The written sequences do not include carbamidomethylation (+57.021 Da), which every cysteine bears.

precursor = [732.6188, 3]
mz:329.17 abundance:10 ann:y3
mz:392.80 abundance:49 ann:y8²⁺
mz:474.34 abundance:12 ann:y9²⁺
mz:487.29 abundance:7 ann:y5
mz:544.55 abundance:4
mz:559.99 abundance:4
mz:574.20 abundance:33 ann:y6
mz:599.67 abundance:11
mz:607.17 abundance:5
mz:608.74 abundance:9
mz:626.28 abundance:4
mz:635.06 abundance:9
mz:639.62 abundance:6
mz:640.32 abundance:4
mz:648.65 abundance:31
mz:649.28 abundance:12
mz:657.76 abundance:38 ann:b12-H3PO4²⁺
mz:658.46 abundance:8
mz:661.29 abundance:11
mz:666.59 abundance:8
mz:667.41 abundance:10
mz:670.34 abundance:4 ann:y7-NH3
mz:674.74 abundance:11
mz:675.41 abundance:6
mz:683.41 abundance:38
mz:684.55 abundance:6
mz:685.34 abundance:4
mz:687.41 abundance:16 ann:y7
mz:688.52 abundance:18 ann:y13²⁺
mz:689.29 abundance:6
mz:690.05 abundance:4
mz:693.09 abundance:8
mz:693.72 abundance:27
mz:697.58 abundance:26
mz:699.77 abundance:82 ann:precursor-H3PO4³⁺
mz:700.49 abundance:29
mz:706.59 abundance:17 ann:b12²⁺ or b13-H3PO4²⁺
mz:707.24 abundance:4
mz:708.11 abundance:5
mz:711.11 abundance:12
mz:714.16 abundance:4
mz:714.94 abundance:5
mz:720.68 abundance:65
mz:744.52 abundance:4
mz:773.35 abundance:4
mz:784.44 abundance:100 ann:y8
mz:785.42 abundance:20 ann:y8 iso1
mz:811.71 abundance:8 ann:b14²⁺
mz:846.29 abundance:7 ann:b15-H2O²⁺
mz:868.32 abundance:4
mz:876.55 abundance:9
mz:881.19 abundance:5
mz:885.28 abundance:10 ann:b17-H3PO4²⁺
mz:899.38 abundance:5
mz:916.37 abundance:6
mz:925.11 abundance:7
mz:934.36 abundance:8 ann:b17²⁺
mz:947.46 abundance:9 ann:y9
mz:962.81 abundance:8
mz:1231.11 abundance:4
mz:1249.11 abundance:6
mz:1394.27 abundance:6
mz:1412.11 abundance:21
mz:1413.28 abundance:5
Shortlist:
* SRS(+79.97)S(+79.97)SVGSS(+79.97)SSYPISSAGPR | 15%
* SRS(+79.97)S(+79.97)SVGS(+79.97)SSSYPISSAGPR | 15%
* SRS(+79.97)S(+79.97)SVGSSS(+79.97)SYPISSAGPR | 10%
* S(+79.97)RSS(+79.97)SVGSS(+79.97)SSYPISSAGPR | 10%

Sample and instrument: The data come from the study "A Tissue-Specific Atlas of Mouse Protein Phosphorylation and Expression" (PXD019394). The sample derives from Mus musculus. The sample: run type: fraction series; material: testis; extract: phosphopeptides, SCX-IMAC enrichment; fraction: 2. Enzyme: trypsin. Instrument: LTQ Orbitrap (fragmentation by CID). Low-resolution MS/MS; allow 0.5 m/z on fragment masses.